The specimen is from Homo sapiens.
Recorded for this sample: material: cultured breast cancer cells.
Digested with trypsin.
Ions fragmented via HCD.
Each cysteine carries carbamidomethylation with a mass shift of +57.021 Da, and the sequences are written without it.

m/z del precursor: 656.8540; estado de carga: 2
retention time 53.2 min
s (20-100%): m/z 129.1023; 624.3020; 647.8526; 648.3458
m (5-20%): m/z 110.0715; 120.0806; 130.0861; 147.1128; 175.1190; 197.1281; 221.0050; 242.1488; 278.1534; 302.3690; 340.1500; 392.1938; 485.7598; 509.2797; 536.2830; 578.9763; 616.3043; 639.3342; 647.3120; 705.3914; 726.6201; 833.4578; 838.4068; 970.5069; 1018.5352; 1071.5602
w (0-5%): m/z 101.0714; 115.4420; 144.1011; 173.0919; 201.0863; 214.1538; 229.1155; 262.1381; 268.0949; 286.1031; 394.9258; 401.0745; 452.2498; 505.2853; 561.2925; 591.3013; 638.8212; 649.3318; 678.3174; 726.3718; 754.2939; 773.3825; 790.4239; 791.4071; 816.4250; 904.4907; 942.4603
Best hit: QLTHQSIINMK - firm
Modified residues: none
Chemical formula: C56H97N17O17S
Theoretical neutral mass: 1311.6969 Da
Intensity explained: 66%
Backbone bonds with an ion: 8 of 10
From protein: Cyclin-dependent kinase 13 (CDK13, Q14004)
Protein positions: 758-768
Taxon: Homo sapiens
Observed mass: 1311.693 Da
Order not shown by the fragments: Q1-L2, S6-I7
Peaks accounted for: y1 = 147.1128, y2 = 278.1534, y3 = 392.1938, y4 = 505.2853, y6 = 705.3914, y7 = 833.4578, y8 = 970.5069, y8++ = 485.7598, y9 = 1071.5602, y9++ = 536.2830, b2 = 242.1488, y1-H2O = 129.1023, y1-NH3 = 130.0861, y7-NH3 = 816.4250, b6-NH3 = 678.3174, b7-H2O = 790.4239, b7-NH3 = 791.4071, b8-NH3 = 904.4907, b8-H2O++ = 452.2498, b9-NH3 = 1018.5352, b9-H2O++ = 509.2797, a1 = 101.0714, a2 = 214.1538, parent-H2O++ = 647.8526, parent-NH3++ = 648.3458, imm. H = 110.0715